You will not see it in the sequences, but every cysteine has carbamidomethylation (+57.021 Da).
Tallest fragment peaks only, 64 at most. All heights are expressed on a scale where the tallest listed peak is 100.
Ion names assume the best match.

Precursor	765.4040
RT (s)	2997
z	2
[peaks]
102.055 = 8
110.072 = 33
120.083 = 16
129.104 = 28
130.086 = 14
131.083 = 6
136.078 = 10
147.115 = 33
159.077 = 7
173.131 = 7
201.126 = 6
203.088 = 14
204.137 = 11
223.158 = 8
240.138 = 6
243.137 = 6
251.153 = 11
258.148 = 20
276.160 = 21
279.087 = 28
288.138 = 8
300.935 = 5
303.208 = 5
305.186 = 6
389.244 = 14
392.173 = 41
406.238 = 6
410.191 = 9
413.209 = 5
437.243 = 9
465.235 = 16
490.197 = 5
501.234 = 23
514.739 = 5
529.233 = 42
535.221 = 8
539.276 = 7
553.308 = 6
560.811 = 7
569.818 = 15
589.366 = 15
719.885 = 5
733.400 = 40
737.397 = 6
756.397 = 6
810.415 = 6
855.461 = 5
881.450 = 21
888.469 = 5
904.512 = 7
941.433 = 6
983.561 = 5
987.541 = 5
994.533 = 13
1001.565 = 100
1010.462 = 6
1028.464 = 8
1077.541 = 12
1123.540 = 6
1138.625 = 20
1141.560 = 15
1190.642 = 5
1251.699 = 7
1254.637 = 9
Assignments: y1 = 147.115 | y2 = 276.160 | y3 = 389.244 | y5 = 589.366 | y8 = 904.512 | y9 = 1001.565 | y10 = 1138.625 | y10 2+ = 569.818 | y11 = 1251.699 | b2 = 279.087 | b3 = 392.173 | b4 = 529.233 | b8 = 941.433 | b9 = 1028.464 | b9 2+ = 514.739 | b10 = 1141.560 | b11 = 1254.637 | y1-H2O = 129.104 | y1-NH3 = 130.086 | y2-H2O = 258.148 | y9-H2O = 983.561 | y10-H2O 2+ = 560.811 | b4-CH4SO = 465.235 | b9-H2O = 1010.462 | b10-H2O = 1123.540 | b11-CH4SO = 1190.642 | prec-CH4SO 2+ = 733.400 | prec-H2O 2+ = 756.397 | internal SI-CO = 173.131 | internal SI = 201.126 | internal LH-CO = 223.158 | internal LE = 243.137 | internal LH = 251.153 | internal PSID = 413.209 | imm E = 102.055 | imm H = 110.072
Best hit: M[Oxidation]MLHPSIDSLLEK
Assignment confidence: toss-up
Runners-up: MM[Oxidation]LHPSIDSLLEK [long shot]
From protein: DNA-directed RNA polymerase subunit omega (rpoZ, A0A2R8A1B2); Protein positions: 1-13; Protein's organism: Carnobacterium divergens
Likely also present: SADNFIAEQFTTGK/2 at m/z 764.88, with b2 = 159.077 | y2 = 204.137 | y3 = 305.186 | y4 = 406.238 | b5 = 535.221 | y5 = 553.308 | y7 = 810.415 | y8 = 881.450 | y9 = 994.533

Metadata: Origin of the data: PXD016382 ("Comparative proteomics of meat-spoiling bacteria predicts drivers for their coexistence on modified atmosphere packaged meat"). Sample conditions: material: bacterial cells; medium: meat simulation medium; time: exponential growth phase. The proteins had been digested by trypsin. How were the spectra acquired? On Q Exactive HF-X, using HCD.